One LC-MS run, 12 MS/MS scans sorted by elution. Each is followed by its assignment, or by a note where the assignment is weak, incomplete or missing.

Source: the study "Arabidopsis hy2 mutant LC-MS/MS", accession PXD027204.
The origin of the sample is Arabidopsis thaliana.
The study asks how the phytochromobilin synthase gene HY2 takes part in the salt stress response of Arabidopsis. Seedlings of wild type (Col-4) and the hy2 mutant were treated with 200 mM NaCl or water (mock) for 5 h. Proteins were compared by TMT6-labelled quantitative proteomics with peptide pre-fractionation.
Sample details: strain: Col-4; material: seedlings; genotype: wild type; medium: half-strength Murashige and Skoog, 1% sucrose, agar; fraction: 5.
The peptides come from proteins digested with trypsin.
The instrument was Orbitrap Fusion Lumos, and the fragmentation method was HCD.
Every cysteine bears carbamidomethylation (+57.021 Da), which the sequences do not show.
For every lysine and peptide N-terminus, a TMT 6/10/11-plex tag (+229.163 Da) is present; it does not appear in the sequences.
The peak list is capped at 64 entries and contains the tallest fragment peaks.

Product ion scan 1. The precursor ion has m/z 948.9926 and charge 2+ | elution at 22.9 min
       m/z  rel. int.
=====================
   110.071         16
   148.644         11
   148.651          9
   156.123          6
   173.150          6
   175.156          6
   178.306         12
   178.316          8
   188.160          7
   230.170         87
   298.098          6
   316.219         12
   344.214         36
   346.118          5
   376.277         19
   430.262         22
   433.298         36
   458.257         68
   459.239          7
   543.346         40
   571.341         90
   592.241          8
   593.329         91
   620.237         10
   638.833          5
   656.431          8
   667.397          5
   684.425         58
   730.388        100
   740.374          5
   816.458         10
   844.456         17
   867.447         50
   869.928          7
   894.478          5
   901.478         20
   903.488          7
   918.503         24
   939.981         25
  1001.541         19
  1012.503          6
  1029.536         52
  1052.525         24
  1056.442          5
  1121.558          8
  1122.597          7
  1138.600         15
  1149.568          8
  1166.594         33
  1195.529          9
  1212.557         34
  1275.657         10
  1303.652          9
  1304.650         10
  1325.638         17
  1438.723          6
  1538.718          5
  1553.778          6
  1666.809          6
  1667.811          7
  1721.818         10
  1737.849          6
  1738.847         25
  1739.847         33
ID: NNLICGQHHCGK as its M+1 isotope 99%
Modified residues: only the fixed ones; Molecular formula: C73[13C]8H132N24[15N]2O22S2; Bonds covered: 11 of 11; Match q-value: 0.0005
Annotated peaks: y(4) 730.388, y(3) 593.329, b(3) 571.341, cleaved tag 230.170, b(2) 458.257, b(4) 684.425, b(7) 1029.536, y(5) 867.447, a(3) 543.346, y(2) 433.298, b(1) 344.214, y(8) 1212.557, b(8) 1166.594, parent-NH3(2+) 939.981, y(7) 1052.525, a(2) 430.262, b(6) 901.478, a(7) 1001.541, y(1) 376.277, y(9) 1325.638, b(5) 844.456, immonium H 110.071, a(8) 1138.600, a(1) 316.219, a(5) 816.458, a(9) 1275.657, b(9) M+1 1304.650, b(9) 1303.652, y(8)-NH3 1195.529, a(4) 656.431, b(8)-NH3 1149.568, int(HC) 298.098, b(7)-NH3 1012.503, y(10) 1438.723, int(CGQ) 346.118, b(4)-NH3 667.397

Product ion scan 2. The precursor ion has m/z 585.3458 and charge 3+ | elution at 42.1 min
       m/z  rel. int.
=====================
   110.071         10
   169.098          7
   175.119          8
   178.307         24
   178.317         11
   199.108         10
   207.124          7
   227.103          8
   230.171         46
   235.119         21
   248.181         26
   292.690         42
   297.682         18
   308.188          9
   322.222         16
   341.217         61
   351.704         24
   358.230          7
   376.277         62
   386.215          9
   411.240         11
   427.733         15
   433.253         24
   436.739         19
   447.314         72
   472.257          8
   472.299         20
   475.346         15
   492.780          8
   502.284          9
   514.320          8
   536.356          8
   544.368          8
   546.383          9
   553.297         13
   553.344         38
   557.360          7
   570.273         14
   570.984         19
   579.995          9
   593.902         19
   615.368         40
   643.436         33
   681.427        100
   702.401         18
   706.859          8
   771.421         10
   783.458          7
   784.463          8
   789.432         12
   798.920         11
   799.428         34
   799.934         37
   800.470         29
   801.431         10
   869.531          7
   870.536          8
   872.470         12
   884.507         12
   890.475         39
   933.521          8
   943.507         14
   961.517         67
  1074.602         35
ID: QGVTPATPEPAVK as its M+1 isotope 90%
Modified residues: only the fixed ones; Molecular formula: C73[13C]8H135N17[15N]2O23; Bonds covered: 9 of 12; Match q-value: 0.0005
Annotated peaks: y(1) 376.277, cleaved tag 230.171, b(4) 615.368, y(4) 643.436, y(4)(2+) 322.222, y(2) 475.346, b(7) 884.507, y(3) 546.383, y(6) M+1 870.536, b(3) 514.320, b(6) M+1 784.463, b(1) 358.230, b(6) 783.458, y(6) 869.531

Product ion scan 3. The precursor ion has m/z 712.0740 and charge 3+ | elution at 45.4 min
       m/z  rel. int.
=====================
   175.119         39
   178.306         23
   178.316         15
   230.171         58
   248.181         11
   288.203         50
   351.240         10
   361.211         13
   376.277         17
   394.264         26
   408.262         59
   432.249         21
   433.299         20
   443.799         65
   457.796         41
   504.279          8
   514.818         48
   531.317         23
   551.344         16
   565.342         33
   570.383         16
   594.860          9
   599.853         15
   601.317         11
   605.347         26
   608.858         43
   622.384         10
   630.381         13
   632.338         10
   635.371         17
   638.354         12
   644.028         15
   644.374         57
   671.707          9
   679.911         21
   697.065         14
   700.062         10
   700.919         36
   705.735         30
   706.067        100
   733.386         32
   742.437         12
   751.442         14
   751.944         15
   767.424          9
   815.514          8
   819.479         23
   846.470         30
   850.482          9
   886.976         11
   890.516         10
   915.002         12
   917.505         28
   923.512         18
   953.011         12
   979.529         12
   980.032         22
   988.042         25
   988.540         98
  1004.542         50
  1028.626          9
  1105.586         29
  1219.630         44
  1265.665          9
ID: KNNVNTSALTQSEIR as its M+1 isotope 99%
Modified residues: only the fixed ones; Molecular formula: C84[13C]8H159N25[15N]2O30; Bonds covered: 12 of 14; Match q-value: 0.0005
Annotated peaks: parent-NH3(3+) 706.067, b(3)(2+) 408.262, cleaved tag 230.171, b(8)(2+) 644.374, y(9) 1004.542, y(2) 288.203, b(5)(2+) 514.818, y(11) 1219.630, b(7)(2+) 608.858, b(4)(2+) 457.796, y(1) 175.119, b(9)(2+) 700.919, b(6)(2+) 565.342, y(6) 733.386, y(7) 846.470, parent-H2O(3+) 705.735, y(10) 1105.586, y(8) 917.505, b(13)(2+) 923.512, b(8)-H2O(2+) 635.371, b(10)(2+) M+1 751.944, b(7)-H2O(2+) 599.853, b(10)(2+) 751.442, b(13)-NH3(2+) 915.002, b(10)-H2O(2+) 742.437, y(11)-H2O(2+) 601.317, b(2)(2+) 351.240, y(5) 632.338, b(12)-NH3(2+) 850.482, b(5) 1028.626, b(3) 815.514, y(4) 504.279

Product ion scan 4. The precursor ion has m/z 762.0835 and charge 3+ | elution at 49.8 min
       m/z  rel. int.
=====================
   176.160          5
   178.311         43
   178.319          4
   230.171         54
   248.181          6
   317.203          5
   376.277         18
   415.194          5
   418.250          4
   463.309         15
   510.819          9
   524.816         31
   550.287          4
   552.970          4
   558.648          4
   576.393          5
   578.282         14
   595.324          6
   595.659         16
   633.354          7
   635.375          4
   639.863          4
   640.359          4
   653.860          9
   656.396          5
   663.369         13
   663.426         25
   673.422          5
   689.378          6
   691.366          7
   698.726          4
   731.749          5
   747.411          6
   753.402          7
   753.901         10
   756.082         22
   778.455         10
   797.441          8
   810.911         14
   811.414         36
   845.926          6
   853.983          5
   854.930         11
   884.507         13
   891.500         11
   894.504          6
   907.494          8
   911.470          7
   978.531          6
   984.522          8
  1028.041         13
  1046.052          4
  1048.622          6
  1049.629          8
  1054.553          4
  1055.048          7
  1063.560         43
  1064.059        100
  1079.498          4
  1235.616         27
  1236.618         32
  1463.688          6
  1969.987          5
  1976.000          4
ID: STCIKPCAEDSLSK as its M+1 isotope 99%
Modified residues: only the fixed ones; Molecular formula: C88[13C]12H170N21[15N]3O31S2; Bonds covered: 12 of 13; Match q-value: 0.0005
Annotated peaks: cleaved tag 230.171, b(10)(2+) M+1 811.414, y(9) M+1 1236.618, b(5)(2+) 524.816, y(9) 1235.616, y(4) 663.426, y(1) 376.277, y(2) 463.309, b(10)(2+) 810.911, b(3) 578.282, a(4) 663.369, b(9)(2+) M+1 753.901, y(5) 778.455, b(5) M+1 1049.629, y(6) 907.494, b(4) 691.366, b(9)(2+) 753.402, y(7) 978.531, b(5) 1048.622, b(1) 317.203, y(3) 576.393, b(2) 418.250, a(3) 550.287

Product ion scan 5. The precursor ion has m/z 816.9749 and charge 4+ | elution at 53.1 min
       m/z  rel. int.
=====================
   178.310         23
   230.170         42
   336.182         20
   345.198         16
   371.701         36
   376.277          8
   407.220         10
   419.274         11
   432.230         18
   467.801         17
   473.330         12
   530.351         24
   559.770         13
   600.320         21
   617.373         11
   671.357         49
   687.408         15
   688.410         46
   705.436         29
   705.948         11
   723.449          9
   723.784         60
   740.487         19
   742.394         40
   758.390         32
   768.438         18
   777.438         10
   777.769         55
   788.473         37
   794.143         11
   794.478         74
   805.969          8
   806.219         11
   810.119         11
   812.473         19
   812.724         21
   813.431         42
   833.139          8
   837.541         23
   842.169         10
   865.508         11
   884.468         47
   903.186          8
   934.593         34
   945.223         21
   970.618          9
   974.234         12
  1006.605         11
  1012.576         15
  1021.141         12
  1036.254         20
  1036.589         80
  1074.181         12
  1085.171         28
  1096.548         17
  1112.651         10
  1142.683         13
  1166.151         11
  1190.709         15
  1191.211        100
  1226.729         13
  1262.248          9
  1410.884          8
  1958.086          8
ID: unknown

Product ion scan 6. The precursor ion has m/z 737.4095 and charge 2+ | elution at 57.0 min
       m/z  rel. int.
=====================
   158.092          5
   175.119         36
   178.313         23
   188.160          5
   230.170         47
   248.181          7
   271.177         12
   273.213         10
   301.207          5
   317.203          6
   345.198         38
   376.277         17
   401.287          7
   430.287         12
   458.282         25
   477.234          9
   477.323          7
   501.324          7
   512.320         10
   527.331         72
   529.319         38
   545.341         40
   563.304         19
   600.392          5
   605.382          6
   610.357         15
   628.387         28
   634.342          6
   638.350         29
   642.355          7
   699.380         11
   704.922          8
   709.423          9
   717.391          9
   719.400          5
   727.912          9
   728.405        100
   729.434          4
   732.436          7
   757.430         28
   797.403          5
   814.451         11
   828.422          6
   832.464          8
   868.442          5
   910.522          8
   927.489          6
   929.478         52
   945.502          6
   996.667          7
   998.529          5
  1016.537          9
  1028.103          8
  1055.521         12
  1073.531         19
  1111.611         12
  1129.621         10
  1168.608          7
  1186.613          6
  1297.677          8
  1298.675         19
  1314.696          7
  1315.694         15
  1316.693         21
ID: AFDAYASAAK as its M+1 isotope 55%; or another sequence or form 45%
Annotated peaks: parent-NH3(2+) 728.405, cleaved tag 230.170, b(3) 563.304, y(1) 376.277, y(2)-NH3 430.287, a(1) 273.213, parent-H2O(2+) 727.912, y(7) 910.522, y(3)-NH3 501.324, y(4) 605.382, b(4) 634.342, b(1) 301.207, b(5) 797.403, b(6) 868.442

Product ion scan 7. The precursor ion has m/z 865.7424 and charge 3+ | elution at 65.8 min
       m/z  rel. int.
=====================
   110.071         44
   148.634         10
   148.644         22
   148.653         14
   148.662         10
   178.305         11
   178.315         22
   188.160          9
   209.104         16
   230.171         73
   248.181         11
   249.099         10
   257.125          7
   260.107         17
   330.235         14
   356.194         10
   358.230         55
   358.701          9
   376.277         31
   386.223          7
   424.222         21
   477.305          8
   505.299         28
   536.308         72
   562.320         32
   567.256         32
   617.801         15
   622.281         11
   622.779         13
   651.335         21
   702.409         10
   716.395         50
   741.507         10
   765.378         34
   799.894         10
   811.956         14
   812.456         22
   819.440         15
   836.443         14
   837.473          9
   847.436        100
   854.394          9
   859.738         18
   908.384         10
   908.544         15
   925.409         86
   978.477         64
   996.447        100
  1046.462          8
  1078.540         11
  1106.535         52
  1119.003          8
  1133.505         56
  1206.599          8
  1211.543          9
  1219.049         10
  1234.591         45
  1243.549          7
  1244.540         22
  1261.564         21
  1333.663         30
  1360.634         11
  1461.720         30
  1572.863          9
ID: QFGPGMMQQVQHACNDCK as its M+1 isotope 99%
Modified residues: only the fixed ones; Molecular formula: C102[13C]8H174N30[15N]2O32S4; Bonds covered: 16 of 17; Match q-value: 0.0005; From protein: Chaperone protein dnaJ 2 (ATJ2, P42825)
Annotated peaks: y(6) 996.447, b(6) 847.436, y(5) 925.409, cleaved tag 230.171, y(2) 536.308, b(7) 978.477, y(7) 1133.505, b(1) 358.230, b(8) 1106.535, b(5) 716.395, b(9) 1234.591, immonium H 110.071, y(4) 765.378, y(7)(2+) 567.256, b(3) 562.320, y(1) 376.277, b(10) 1333.663, b(11) 1461.720, b(2) 505.299, y(8)-NH3 1244.540, y(8) 1261.564, y(3) 651.335, parent-NH3(3+) 859.738, int(MQ) 260.107, int(HA) 209.104, a(6) 819.440, a(1) 330.235, y(8)-NH3(2+) 622.779, y(9) 1360.634, y(8)-H2O(2+) 622.281, a(8) 1078.540, int(QQV) 356.194, y(5)-NH3 908.384, b(12)(2+) 799.894, a(9) 1206.599, a(2) 477.305, y(17)(2+) 1119.003, y(8)-H2O 1243.549, int(QQ) 257.125

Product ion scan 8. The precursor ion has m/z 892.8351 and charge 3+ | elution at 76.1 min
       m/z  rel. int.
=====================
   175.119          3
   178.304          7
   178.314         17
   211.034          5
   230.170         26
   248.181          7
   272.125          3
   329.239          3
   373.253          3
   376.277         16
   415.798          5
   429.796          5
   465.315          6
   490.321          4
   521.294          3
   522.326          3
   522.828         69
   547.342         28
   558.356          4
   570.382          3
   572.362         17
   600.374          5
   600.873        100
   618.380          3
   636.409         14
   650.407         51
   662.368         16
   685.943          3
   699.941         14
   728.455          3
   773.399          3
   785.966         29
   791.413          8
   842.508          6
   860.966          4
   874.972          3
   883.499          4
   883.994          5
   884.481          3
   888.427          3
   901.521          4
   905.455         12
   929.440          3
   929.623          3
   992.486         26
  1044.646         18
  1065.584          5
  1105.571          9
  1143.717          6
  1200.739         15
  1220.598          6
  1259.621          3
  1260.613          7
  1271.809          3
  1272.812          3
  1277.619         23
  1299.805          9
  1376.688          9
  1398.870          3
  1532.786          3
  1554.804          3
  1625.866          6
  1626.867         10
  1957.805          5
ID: KASLADVGVVGDLSNEDGNK as its M+1 isotope 99%
Modified residues: only the fixed ones; Molecular formula: C106[13C]12H198N27[15N]3O39; Bonds covered: 17 of 19; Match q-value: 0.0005
Annotated peaks: b(8)(2+) 600.873, b(6)(2+) 522.828, b(9)(2+) 650.407, b(12)(2+) 785.966, y(3) 547.342, cleaved tag 230.170, y(7) 992.486, y(10) 1277.619, b(6) 1044.646, b(7)(2+) 572.362, y(1) 376.277, y(4) 662.368, b(8) 1200.739, b(10)(2+) 699.941, y(6) 905.455, y(8) 1105.571, b(9) 1299.805, y(11) 1376.688, y(5) 791.413, b(7) 1143.717, y(9) 1220.598, b(13)(2+) 842.508, b(5)(2+) 465.315, b(4)(2+) 429.796, y(2) 490.321, int(DVG) 272.125, b(5) 929.623, y(10)-H2O 1259.621, b(11)(2+) 728.455, b(3)(2+) 373.253, y(5)-H2O 773.399, y(6)-NH3 888.427, a(9) M+1 1272.812, b(10) 1398.870, a(9) 1271.809, y(13) 1532.786

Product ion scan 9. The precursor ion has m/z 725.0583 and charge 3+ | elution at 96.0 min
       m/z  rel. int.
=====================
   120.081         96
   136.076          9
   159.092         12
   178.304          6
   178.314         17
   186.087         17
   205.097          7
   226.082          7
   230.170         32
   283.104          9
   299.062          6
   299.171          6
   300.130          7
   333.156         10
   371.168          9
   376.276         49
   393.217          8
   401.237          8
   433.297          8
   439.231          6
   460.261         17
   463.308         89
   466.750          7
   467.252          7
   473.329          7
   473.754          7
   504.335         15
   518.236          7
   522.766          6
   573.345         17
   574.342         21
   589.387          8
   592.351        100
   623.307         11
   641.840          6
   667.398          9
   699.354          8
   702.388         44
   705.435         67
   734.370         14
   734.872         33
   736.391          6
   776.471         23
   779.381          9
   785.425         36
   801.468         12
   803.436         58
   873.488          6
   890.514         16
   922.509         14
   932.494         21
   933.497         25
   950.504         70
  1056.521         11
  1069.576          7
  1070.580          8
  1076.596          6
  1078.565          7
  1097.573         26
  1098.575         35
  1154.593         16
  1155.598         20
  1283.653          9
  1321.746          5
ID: TELETFFGQNALESK as its M+1 isotope 98%
Modified residues: only the fixed ones; Molecular formula: C92[13C]8H156N20[15N]2O31; Bonds covered: 13 of 14; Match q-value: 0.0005
Annotated peaks: y(3) 592.351, immonium F 120.081, y(2) 463.308, b(6) 950.504, y(4) 705.435, b(5) 803.436, y(1) 376.276, b(4) 702.388, b(5)-H2O 785.425, b(7) M+1 1098.575, cleaved tag 230.170, b(7) 1097.573, b(6)-H2O M+1 933.497, y(5) 776.471, b(6)-H2O 932.494, y(3)-H2O 574.342, b(8) M+1 1155.598, b(3) 573.345, b(2) 460.261, int(GQ) 186.087, y(6) 890.514, b(8) 1154.593, a(6) 922.509, int(FGQ) 333.156, int(GQNA) 371.168, a(7) M+1 1070.580, int(GQN) 300.130, a(7) 1069.576, int(FG) 205.097, int(NAL) 299.171, y(6)-NH3 873.488

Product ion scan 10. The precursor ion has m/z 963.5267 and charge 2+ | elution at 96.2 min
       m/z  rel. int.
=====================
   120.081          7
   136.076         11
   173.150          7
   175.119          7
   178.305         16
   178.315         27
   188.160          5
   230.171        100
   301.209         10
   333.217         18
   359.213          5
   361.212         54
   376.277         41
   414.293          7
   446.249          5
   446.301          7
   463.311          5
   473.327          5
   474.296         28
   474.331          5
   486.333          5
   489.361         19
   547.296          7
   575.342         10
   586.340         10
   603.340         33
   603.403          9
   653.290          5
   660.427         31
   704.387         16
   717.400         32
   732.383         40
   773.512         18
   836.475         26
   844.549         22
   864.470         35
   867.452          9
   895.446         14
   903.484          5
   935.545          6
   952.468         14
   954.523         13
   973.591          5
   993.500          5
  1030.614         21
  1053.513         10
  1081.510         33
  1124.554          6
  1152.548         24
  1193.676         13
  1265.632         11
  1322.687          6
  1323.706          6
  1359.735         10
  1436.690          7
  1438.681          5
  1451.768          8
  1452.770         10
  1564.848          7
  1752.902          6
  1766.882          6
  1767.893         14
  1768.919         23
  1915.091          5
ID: MLEEYGEALGNLK as its M+1 isotope 99%
Modified residues: only the fixed ones; Molecular formula: C80[13C]8H143N17[15N]2O26S; Bonds covered: 12 of 12; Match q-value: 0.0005
Annotated peaks: cleaved tag 230.171, b(1) 361.212, y(1) 376.277, b(4) 732.383, b(3) 603.340, b(7) 1081.510, y(4) 660.427, b(2) 474.296, b(8) 1152.548, y(6) 844.549, y(8) 1030.614, y(2) 489.361, y(5) 773.512, a(1) 333.217, a(4) 704.387, b(5) 895.446, b(6) 952.468, parent-NH3(2+) 954.523, y(9) 1193.676, b(9) 1265.632, immonium Y 136.076, y(11) M+1 1452.770, a(3) 575.342, a(7) 1053.513, y(3) 603.403, a(5) 867.452, y(11) 1451.768, a(2) 446.301, b(11) 1436.690, y(12) 1564.848, a(8) 1124.554, y(7) 973.591

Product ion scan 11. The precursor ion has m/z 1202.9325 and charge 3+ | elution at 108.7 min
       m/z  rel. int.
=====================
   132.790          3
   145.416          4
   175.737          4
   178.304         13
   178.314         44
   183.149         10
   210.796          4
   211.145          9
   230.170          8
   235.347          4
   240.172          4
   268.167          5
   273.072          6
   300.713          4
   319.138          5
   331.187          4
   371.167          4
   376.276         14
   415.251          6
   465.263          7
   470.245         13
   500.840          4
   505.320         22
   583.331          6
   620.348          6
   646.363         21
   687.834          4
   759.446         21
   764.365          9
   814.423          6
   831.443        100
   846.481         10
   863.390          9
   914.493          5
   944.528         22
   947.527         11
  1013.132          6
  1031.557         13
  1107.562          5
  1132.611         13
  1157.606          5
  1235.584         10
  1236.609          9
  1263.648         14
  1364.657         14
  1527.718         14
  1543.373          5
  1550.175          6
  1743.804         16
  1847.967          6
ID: SITDISTCEQYSEPLM(ox)QLMTSLPNDEK as its M+2 isotope 85%; or another sequence or form 15%
Modified residues: oxidation on M16; Molecular formula: C147[13C]8H252N34[15N]2O55S3; Bonds covered: 17 of 26; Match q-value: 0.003
Annotated peaks: y(5) 831.443, y(6) 944.528, y(2) 505.320, b(4) 646.363, b(5) 759.446, b(13) 1743.804, y(1) 376.276, y(9) 1263.648, b(10) 1364.657, b(11) 1527.718, y(8) 1132.611, y(7) 1031.557, b(7) 947.527, b(6) 846.481, int(PL-CO) 183.149, int(PL) 211.145, b(9) 1236.609, cleaved tag 230.170, y(3) 620.348, y(5)-NH3 814.423, b(8) 1107.562

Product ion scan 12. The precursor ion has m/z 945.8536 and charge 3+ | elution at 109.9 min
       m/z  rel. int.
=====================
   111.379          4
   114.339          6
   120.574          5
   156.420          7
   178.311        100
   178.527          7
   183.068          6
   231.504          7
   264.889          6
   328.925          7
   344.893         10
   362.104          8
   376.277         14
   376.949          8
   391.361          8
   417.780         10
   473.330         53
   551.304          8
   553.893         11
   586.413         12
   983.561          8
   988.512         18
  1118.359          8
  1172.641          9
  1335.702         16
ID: NVAAGMTGGLAYLLDEDDTLLPK 60%; or NVAAGMTGGLAYILDEDNTLLPK as its M+1 isotope 30%
The evidence is split between these peptides.
Annotated peaks (best match): y(2) 473.330, b(9) 988.512, b(12) 1335.702, y(1) 376.277, y(3) 586.413, b(11) 1172.641